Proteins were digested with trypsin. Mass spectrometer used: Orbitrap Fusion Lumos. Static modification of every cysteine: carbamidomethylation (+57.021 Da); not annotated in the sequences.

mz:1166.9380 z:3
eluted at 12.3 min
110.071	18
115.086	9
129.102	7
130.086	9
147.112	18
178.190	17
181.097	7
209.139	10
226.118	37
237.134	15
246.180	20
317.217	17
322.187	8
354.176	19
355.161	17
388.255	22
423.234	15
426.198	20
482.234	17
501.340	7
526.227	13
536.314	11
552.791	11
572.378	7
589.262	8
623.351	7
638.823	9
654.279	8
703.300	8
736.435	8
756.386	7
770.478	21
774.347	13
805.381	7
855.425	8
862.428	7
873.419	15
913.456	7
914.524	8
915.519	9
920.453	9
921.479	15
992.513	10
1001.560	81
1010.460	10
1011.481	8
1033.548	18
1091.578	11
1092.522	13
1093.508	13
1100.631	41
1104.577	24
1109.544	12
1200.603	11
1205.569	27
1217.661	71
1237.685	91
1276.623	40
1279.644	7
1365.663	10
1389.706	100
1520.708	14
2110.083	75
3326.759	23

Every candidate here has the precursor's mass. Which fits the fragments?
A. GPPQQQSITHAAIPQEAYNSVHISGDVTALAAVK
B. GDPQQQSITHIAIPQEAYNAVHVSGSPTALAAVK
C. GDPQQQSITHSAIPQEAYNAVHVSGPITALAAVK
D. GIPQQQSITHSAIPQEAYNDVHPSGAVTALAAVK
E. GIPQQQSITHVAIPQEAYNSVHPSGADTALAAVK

GDPQQQSITHIAIPQEAYNAVHVSGSPTALAAVK, candidate B. b and y ions matched in the spectrum: 7 for A, 20 for B, 10 for C, 6 for D and 6 for E.

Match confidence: 99%
Assignments: H immonium = 110.071 | y1-H2O = 129.102 | y1-NH3 = 130.086 | y1 = 147.112 | int. VH-CO = 209.139 | int. PQ = 226.118 | int. VH = 237.134 | y2 = 246.180 | y3 = 317.217 | int. HIA = 322.187 | int. PQQ = 354.176 | int. PQE = 355.161 | y4 = 388.255 | int. THIA = 423.234 | int. PQEA = 426.198 | int. PQQQ = 482.234 | y5 = 501.340 | b5 = 526.227 | y6 = 572.378 | int. PQEAY = 589.262 | b12²⁺ = 638.823 | b6 = 654.279 | int. PQEAYN = 703.300 | y8 = 770.478 | y10 = 914.524 | y10 iso1 = 915.519 | y11 = 1001.560 | b10 = 1092.522 | y12 = 1100.631 | b11 = 1205.569 | y13 = 1237.685 | b12 = 1276.623 | b13 = 1389.706 | y21 = 2110.083 | y32 = 3326.759